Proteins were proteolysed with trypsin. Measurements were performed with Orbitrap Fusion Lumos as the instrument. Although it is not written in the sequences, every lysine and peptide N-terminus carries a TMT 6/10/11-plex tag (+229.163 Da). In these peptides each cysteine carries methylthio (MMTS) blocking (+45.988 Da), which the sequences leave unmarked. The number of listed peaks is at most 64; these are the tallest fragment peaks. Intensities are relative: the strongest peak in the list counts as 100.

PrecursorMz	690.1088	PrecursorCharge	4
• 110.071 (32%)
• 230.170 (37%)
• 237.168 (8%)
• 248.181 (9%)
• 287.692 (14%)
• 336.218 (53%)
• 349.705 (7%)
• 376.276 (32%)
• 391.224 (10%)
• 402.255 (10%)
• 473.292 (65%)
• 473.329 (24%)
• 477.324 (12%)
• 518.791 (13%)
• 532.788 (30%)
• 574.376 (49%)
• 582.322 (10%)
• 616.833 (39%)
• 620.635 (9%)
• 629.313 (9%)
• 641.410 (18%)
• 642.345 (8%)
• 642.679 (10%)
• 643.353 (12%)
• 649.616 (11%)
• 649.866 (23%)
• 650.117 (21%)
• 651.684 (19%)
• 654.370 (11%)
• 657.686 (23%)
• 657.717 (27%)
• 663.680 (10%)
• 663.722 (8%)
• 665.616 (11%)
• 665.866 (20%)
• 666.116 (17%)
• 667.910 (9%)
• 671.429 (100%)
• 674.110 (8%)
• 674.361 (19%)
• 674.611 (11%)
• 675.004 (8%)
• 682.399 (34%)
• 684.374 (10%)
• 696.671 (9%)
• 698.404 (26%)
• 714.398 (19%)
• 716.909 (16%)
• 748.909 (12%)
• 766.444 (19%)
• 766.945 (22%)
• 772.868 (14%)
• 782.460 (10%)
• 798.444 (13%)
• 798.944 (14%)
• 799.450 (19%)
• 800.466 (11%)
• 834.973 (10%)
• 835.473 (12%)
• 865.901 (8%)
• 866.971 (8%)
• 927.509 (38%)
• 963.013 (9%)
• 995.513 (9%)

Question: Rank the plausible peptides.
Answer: ATAPQTQHVS[Phospho]PM[Oxidation]RQVEPPTK (0.99)

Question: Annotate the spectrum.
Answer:
ion	m/z
imm H	110.071
intact tag	230.170
y3++	287.692
y4++	336.218
y1	376.276
b2	402.255
b3	473.292
y2	477.324
b8++	532.788
y3	574.376
b9++	582.322
b10-H3PO4++	616.833
precursor-H3PO4++++	665.616
y9++	665.866
y4	671.429
precursor-CH4SO++++	674.110
precursor-CH4SO++++ 13C	674.361
precursor-CH4SO++++ 13C2	674.611
y10-CH4SO++	682.399
b5	698.404
y10++	714.398
y11-H3PO4++	748.909
y5-H2O	782.460
y12-H3PO4++	798.444
y12-H3PO4++ 13C	798.944
b6	799.450
y5	800.466
y13-H3PO4++	866.971
b7	927.509

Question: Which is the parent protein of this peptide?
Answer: Elongation factor 1-delta (Eef1d, P57776), residues 124 to 143.

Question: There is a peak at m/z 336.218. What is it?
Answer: The identity of the m/z 336.218 peak is y4++: the last 4 residues (PPTK), charge 2+.

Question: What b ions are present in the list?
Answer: b2, b3, b5, b6, b7, b8 and b9.